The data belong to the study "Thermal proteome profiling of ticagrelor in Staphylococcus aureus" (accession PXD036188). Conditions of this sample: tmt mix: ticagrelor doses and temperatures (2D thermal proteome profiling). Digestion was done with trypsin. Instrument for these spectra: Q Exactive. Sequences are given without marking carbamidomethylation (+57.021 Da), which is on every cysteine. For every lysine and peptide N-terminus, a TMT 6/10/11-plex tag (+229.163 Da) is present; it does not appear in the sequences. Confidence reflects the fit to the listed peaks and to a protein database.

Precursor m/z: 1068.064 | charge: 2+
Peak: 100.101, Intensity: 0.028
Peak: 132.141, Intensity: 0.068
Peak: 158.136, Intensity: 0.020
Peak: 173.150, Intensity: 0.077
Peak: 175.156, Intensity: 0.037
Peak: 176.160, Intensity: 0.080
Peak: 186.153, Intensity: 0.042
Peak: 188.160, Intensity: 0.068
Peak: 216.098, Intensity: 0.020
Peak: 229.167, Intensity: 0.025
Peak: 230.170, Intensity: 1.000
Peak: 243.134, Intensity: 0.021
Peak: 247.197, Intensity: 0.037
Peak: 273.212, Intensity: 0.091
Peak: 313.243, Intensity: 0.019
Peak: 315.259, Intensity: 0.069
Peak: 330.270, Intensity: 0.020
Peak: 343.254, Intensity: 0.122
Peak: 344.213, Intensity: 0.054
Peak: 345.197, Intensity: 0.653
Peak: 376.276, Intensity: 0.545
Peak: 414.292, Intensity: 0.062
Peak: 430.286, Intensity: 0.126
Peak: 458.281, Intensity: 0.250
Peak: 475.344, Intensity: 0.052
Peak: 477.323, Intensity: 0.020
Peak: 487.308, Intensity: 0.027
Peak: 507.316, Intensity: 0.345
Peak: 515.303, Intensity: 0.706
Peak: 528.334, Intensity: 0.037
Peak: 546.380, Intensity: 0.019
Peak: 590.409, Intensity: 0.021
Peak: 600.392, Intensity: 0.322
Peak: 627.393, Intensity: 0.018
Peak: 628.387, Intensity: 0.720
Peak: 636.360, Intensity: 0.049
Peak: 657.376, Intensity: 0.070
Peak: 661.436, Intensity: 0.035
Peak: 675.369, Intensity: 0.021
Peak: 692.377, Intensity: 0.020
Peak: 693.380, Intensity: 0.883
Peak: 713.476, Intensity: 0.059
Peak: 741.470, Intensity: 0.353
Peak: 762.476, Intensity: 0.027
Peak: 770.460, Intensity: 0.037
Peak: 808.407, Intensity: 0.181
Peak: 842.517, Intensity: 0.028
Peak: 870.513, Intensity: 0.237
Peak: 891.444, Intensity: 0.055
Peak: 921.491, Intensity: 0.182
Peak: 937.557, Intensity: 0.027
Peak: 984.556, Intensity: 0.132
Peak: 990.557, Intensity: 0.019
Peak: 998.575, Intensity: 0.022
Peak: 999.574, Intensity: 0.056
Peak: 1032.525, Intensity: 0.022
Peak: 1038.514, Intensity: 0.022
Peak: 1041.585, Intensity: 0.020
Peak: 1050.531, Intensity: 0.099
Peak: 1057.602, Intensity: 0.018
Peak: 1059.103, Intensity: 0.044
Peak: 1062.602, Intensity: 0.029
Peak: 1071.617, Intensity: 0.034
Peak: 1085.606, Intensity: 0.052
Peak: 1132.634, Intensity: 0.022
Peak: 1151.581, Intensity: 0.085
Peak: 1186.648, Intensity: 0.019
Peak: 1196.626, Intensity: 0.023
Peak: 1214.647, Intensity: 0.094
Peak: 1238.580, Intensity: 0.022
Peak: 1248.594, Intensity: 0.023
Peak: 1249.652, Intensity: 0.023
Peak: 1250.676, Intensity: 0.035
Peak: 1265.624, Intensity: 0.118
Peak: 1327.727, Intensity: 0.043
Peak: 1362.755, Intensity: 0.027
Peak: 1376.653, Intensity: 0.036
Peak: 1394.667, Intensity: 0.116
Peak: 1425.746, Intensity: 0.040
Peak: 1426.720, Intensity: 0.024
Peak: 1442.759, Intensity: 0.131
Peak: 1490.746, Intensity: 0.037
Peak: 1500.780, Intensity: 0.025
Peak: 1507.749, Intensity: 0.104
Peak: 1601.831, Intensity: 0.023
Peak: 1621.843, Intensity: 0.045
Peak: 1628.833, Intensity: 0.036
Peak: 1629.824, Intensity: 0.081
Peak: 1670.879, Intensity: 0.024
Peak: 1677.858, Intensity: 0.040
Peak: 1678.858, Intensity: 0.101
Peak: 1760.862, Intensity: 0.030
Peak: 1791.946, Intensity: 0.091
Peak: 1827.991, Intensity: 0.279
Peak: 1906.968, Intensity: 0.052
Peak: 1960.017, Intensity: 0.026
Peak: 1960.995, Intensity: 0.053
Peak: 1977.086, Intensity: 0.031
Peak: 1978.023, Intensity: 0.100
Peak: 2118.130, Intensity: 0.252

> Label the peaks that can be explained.
376.276 y1 +K | 507.316 y2 +M | 636.360 y3 +E | 693.380 y4 +G | 808.407 y5 +D | 921.491 y6 +L | 1050.531 y7 +E | 1151.581 y8 +T | 1265.624 y9 +N | 1394.667 y10 +E | 1507.749 y11 +I | 1677.858 y13 +GI | 345.197 b1 +D | 458.281 b2 +L | 515.303 b3 +G | 628.387 b4 +I | 741.470 b5 +I | 870.513 b6 +E | 984.556 b7 +N | 1085.606 b8 +T | 1214.647 b9 +E | 1327.727 b10 +L | 1442.759 b11 +D | 1628.833 b13 +GE | 675.369 y4-H2O | 1032.525 y7-H2O | 1248.594 y9-NH3 | 1376.653 y10-H2O | 1196.626 b9-H2O | 430.286 a2 | 487.308 a3 | 600.392 a4 | 713.476 a5 | 842.517 a6 | 1057.602 a8 | 1186.648 a9 | 216.098 internal-NT | 243.134 internal-IE | 230.170 intact tag

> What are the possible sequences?
DLGIIENTELDGEMK (prob. 99%)

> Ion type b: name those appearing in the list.
b1, b2, b3, b4, b5, b6, b7, b8, b9, b10, b11 and b13.

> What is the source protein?
Ferric uptake regulation protein (fur, P0C1Q1), residues 65 to 79; it is shared, with other genes numbering 1.

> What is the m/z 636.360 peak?
m/z: 636.360 | Ion: y3 | Description: the last 3 residues (EMK), charge 1+

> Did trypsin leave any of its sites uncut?
Zero missed sites.